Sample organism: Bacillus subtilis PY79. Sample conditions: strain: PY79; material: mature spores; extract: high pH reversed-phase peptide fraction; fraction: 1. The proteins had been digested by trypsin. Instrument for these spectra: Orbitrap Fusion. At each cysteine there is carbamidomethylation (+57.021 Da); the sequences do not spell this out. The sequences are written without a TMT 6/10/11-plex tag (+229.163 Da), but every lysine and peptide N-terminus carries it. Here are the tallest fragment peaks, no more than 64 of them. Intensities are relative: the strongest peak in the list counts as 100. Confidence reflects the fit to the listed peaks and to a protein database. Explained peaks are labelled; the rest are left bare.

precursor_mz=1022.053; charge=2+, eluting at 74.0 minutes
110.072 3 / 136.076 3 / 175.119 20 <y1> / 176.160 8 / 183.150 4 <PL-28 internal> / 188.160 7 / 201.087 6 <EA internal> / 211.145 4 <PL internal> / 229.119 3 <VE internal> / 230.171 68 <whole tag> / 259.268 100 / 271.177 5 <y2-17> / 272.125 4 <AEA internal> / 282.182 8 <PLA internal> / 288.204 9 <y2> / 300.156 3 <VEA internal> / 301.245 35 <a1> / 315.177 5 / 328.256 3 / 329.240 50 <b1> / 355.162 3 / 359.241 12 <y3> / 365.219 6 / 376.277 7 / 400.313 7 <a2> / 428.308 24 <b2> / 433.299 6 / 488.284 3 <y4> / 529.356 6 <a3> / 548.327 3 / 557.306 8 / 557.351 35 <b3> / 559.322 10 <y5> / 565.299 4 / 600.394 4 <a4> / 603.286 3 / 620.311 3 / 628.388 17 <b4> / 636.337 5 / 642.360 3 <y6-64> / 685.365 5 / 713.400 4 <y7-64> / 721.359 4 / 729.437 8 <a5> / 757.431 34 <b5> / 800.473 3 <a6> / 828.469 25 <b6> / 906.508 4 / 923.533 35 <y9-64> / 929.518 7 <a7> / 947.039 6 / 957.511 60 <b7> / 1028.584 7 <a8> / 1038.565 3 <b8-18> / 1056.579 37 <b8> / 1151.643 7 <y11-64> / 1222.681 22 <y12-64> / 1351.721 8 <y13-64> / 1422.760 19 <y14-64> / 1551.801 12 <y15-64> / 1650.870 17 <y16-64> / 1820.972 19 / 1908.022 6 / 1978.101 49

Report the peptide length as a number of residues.
The peptide is 17 residues long.

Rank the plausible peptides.
VVEAEAEVPLAM(ox)AEALR 0.99

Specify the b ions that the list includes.
b1, b2, b3, b4, b5, b6, b7 and b8.

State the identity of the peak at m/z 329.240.
At m/z 329.240: b1, corresponding to the first residue (V), charge 1+.

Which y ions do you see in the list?
y1, y2, y3, y4 and y5.

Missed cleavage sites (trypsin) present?
None.